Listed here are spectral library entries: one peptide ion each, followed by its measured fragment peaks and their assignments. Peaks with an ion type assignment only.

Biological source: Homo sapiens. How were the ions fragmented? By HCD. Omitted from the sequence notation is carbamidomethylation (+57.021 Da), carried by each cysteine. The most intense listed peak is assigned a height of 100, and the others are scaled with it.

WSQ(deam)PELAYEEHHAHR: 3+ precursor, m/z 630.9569
1. 110.072,"8" (H immonium)
2. 136.076,"8" (Y immonium)
3. 157.134,"8" (internal LA-28)
4. 159.092,"74" (W immonium)
5. 175.119,"27" (y1)
6. 185.128,"5" (internal LA)
7. 199.108,"17" (internal Q(deam)P-28)
8. 227.103,"38" (internal Q(deam)P)
9. 246.124,"7" (a2)
10. 256.109,"15" (b2-18)
11. 274.119,"11" (b2)
12. 312.178,"18" (y2)
13. 329.170,"7" (y5^2)
14. 340.187,"20" (internal PEL)
15. 383.216,"29" (y3)
16. 385.149,"17" (b3-18)
17. 411.224,"9" (internal PELA)
18. 496.905,"15" (y12^3)
19. 520.274,"33" (y4)
20. 539.745,"28" (y8^2)
21. 566.253,"5" (y9-18^2)
22. 575.264,"29" (y9^2)
23. 622.802,"8" (y10-18^2)
24. 657.333,"31" (y5)
25. 687.324,"8" (y11-18^2)
26. 696.328,"14" (y11^2)
27. 744.853,"100" (y12^2)
28. 786.377,"20" (y6)
29. 800.368,"21" (y13-18^2)
30. 809.379,"9" (y13^2)
31. 852.890,"22" (y14^2)
32. 915.416,"24" (y7)
33. 1078.484,"36" (y8)
34. 1149.520,"28" (y9)
35. 1262.594,"9" (y10)
Confidence in the match: very high